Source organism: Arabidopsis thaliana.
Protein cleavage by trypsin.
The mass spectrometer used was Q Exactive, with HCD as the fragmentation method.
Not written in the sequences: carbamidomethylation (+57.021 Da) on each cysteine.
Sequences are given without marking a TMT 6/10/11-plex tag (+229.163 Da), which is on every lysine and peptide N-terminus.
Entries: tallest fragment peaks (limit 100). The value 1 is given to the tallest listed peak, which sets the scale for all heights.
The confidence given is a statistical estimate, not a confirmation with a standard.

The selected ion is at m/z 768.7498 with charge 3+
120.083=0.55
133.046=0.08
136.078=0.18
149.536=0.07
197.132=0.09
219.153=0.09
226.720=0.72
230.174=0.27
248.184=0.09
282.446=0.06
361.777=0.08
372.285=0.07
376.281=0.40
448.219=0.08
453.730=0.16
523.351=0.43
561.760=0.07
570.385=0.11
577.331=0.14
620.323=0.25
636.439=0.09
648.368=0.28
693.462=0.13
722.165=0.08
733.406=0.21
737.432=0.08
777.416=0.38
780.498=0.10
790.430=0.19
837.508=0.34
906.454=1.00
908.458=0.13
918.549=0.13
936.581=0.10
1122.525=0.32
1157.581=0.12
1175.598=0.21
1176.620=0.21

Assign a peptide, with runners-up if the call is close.
MMQLGCDGVFVGSGIFK
ID confidence: 99%

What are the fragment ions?
376.28 y1, 523.35 y2, 636.44 y3, 693.46 y4, 780.50 y5, 837.51 y6, 936.58 y7, 620.32 b3, 733.41 b4, 790.43 b5, 1122.53 b8, 777.42 y13-H2O 2+, 120.08 imm. F, 133.05 imm. C(cam), 230.17 whole tag

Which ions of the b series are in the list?
b3, b4, b5 and b8.

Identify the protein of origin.
Pyridoxal 5'-phosphate synthase subunit PDX1.3 (PDX13, Q8L940), residues 240 to 256; it is shared, with other genes numbering 1.